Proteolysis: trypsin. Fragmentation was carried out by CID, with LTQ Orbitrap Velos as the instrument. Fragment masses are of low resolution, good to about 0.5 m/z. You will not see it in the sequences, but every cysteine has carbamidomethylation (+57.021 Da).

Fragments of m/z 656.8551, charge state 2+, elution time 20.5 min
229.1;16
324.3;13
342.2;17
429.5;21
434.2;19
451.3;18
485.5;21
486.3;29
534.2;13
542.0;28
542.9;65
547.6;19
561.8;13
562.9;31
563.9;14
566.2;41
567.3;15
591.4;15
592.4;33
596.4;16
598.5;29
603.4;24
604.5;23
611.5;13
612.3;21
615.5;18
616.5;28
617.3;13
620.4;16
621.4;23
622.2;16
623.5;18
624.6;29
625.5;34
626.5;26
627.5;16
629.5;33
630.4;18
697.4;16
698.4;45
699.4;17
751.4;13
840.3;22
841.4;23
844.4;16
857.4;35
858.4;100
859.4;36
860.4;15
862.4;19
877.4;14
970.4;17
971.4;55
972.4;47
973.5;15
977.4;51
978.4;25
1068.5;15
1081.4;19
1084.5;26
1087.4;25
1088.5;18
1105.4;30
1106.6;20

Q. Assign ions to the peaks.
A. y4 (451.3), y5 (566.2), y6 (698.4), y7 (858.4), y8 (971.4), y8++ (486.3), y9 (1084.5), y9++ (542.9), y10++ (592.4), b2 (229.1), b3 (342.2), b7 (862.4), b9 (1105.4), y4-NH3 (434.2), y7-H2O (840.3), b7-H2O (844.4), b9-H2O (1087.4), y5 isotope (567.3), y6 isotope (699.4), y7 isotope (859.4), b9-H2O isotope (1088.5), b9 isotope (1106.6)

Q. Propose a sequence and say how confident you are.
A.
1) EVILCK(+4)DQDGK(+4), 0.99

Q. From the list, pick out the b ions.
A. b2, b3, b7 and b9.

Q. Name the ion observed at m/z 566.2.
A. The ion y5 gives the peak at m/z 566.2; it corresponds to the last 5 residues (DQDGK), charge 1+.